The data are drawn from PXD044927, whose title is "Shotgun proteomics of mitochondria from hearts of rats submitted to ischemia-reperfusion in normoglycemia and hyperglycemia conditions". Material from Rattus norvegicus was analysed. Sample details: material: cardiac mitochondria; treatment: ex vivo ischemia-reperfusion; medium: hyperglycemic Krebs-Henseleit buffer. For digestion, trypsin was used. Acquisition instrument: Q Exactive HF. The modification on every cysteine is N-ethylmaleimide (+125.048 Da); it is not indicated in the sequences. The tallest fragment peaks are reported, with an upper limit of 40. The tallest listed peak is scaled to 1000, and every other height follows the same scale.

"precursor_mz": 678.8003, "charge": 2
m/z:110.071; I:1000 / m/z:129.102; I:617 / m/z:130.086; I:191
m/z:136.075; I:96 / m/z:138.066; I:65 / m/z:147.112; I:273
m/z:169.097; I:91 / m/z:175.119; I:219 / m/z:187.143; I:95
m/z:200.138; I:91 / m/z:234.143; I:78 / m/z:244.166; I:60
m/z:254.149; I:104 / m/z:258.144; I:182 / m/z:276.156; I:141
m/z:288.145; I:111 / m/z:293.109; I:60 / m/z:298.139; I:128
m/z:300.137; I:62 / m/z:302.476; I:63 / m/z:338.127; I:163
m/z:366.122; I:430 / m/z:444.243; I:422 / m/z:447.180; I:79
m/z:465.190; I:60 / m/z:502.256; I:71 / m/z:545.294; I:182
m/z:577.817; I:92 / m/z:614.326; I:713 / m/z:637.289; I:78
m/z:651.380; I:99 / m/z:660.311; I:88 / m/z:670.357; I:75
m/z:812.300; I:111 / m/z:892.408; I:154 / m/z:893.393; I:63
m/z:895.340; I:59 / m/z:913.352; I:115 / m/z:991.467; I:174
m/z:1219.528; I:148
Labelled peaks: y1 (147.112), y2 (276.156), y4 (444.243), y5 (545.294), y6 (660.311), y8 (892.408), y9 (991.467), y10 (1219.528), b2 (366.122), b3 (465.190), b6 (812.300), b7 (913.352), y1-H2O (129.102), y1-NH3 (130.086), y2-H2O (258.144), b3-H2O (447.180), b7-H2O (895.340), a2 (338.127), int(PA) (169.097), int(PAE) (298.139), imm. H (110.071)
Sequence: HCVTMDTPAEK (secure)
Modifications: only the fixed ones | Elemental formula: C56H89N15O20S2 | Precursor error: +0.8 ppm | Intensity explained: 68% | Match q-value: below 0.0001 | Protein match: Leucine-rich PPR motif-containing protein, mitochondrial (Lrpprc, Q5SGE0) | Observed mass: 1355.586 Da | Residues whose order the peaks leave open: T4-M5, P8-A9